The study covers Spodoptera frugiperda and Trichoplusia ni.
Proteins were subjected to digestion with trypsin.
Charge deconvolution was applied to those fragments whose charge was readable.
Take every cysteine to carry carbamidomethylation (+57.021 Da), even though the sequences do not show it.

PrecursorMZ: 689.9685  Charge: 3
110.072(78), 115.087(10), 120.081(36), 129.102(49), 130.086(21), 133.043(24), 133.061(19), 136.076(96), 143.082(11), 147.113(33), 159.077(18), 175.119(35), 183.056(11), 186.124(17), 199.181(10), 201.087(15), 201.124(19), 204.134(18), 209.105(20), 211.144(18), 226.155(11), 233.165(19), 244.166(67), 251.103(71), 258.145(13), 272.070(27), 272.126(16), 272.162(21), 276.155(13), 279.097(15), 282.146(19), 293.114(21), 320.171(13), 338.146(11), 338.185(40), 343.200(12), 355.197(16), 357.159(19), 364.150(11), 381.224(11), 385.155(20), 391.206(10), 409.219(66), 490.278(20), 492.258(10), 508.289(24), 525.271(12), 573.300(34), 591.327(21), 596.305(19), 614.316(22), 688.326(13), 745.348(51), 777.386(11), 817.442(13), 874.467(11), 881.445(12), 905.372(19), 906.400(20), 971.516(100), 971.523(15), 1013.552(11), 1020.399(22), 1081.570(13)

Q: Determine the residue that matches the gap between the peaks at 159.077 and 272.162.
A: Gap 113.085: leucine or isoleucine (L/I), residue mass 113.084.

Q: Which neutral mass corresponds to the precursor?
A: 2066.884 Da. Working: subtract the proton mass 1.00728 from the m/z, then multiply by 3.

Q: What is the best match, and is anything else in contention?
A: TGLAEAAYEAADCGDSNQPK - 99%

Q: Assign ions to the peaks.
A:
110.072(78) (none), 115.087(10) (none), 120.081(36) (none), 129.102(49) (y1-H2O), 130.086(21) (y1-NH3), 133.043(24) (C(cam) immonium), 133.061(19) (none), 136.076(96) (Y immonium), 143.082(11) (none), 147.113(33) (y1), 159.077(18) (b2), 175.119(35) (none), 183.056(11) (none), 186.124(17) (none), 199.181(10) (none), 201.087(15) (none), 201.124(19) (none), 204.134(18) (none), 209.105(20) (none), 211.144(18) (none), 226.155(11) (y2-H2O), 233.165(19) (none), 244.166(67) (y2), 251.103(71) (none), 258.145(13) (none), 272.070(27) (none), 272.126(16) (int AEA), 272.162(21) (b3), 276.155(13) (none), 279.097(15) (none), 282.146(19) (none), 293.114(21) (none), 320.171(13) (none), 338.146(11) (none), 338.185(40) (none), 343.200(12) (b4), 355.197(16) (y3-NH3), 357.159(19) (none), 364.150(11) (int AYE), 381.224(11) (none), 385.155(20) (none), 391.206(10) (none), 409.219(66) (none), 490.278(20) (none), 492.258(10) (none), 508.289(24) (none), 525.271(12) (b6-H2O), 573.300(34) (y5), 591.327(21) (none), 596.305(19) (b7-H2O), 614.316(22) (b7), 688.326(13) (y6), 745.348(51) (y7), 777.386(11) (b8), 817.442(13) (none), 874.467(11) (none), 881.445(12) (none), 905.372(19) (y8), 906.400(20) (none), 971.516(100) (none), 971.523(15) (none), 1013.552(11) (none), 1020.399(22) (y9), 1081.570(13) (none)